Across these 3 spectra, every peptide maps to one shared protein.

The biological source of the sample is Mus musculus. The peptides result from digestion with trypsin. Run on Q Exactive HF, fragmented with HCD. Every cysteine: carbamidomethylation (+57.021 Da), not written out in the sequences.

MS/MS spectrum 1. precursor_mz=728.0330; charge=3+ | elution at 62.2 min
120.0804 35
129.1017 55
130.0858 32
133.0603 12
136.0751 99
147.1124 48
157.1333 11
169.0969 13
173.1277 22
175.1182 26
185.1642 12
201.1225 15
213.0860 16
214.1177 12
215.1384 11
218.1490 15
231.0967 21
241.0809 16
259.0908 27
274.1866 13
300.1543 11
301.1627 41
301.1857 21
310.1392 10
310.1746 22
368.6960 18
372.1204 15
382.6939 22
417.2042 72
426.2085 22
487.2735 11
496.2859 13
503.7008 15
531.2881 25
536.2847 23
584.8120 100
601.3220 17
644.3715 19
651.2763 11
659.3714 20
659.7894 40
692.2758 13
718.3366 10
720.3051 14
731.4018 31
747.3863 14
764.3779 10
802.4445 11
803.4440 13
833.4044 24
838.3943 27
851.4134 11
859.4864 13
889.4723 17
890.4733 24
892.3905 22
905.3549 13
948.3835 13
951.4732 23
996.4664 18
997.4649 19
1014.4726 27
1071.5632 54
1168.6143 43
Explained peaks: {"y11++": 584.8120, "imm Y": 136.0751, "b7-H2O++": 417.2042, "y1-H2O": 129.1017, "y10": 1071.5632, "y1": 147.1124, "y11": 1168.6143, "b5++": 301.1627, "y1-NH3": 130.0858, "b8": 1014.4726, "b7-H2O": 833.4044, "y10++": 536.2847, "b7++": 426.2085, "b6++": 382.6939, "y6": 659.3714, "b8-H2O isotope": 997.4649, "b8-H2O": 996.4664, "b5": 601.3220, "int(PD)": 213.0860, "y2-NH3": 201.1225, "y2": 218.1490, "y8": 859.4864, "int(NV)": 214.1177, "b7": 851.4134, "b4": 487.2735, "int(DLA)": 300.1543, "int(PPD)": 310.1392, "b6": 764.3779}
Candidate: HVLHNYSYPPDSINVDLAK, 99%
Likely interfering peptide: EEMLNQHDYESASLQEVR, charge 3, m/z 726.66; its peaks: y1 175.1182, b2 259.0908, y2 274.1866, y4 531.2881, y5 644.3715, y6 731.4018, y8 889.4723

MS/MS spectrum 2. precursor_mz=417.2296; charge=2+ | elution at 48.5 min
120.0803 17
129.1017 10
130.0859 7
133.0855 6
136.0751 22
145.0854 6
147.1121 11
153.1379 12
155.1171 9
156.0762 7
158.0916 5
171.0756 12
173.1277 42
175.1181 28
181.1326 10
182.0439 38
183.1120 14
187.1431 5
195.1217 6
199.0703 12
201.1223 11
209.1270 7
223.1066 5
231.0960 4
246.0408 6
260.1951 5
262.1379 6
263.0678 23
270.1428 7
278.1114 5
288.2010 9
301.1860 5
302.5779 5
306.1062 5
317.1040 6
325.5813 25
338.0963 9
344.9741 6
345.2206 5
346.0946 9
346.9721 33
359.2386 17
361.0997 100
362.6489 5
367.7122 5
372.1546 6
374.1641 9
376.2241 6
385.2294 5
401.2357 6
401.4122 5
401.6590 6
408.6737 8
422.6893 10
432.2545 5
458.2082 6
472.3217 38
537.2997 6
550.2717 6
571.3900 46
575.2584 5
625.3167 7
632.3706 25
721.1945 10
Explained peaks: {"y5": 571.3900, "y4": 472.3217, "y1": 175.1181, "b2": 263.0678, "y3": 359.2386, "b2-CH4SO": 199.0703, "y2": 288.2010, "y1-NH3": 158.0916, "precursor-CH4SO++": 385.2294}
Candidate: DM[Oxidation]VLALR, 99%

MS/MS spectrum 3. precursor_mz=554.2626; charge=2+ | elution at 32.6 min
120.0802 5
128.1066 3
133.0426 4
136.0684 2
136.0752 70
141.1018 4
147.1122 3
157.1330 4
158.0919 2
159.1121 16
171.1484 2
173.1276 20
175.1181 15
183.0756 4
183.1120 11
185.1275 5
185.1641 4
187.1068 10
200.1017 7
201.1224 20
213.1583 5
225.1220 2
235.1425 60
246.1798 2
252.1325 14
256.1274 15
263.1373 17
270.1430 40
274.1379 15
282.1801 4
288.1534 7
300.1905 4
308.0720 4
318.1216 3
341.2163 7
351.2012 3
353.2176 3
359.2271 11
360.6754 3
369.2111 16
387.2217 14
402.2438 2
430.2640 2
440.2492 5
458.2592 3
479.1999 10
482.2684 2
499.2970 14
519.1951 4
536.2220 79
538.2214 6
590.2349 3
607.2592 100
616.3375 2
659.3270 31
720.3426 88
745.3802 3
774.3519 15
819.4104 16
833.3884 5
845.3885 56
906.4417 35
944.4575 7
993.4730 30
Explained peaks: {"imm Y": 136.0752, "a2": 235.1425, "y7": 845.3885, "y5": 659.3270, "b2": 263.1373, "y6": 774.3519, "y1": 175.1181, "y4": 499.2970, "y8": 944.4575, "imm C(cam)": 133.0426, "y3": 402.2438, "y4-NH3": 482.2684, "y1-NH3": 158.0919}
Candidate: YVADCPINR, 99%
Likely interfering peptide: ISSVLAGGSCR, charge 2, m/z 553.78; its peaks: b2 201.1224, b3 288.1534, b4 387.2217, y4 479.1999, y5 536.2220, y6 607.2592, y7 720.3426, y8 819.4104, y9 906.4417, y10 993.4730

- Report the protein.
  Nebulin (Neb, A0A571BF58).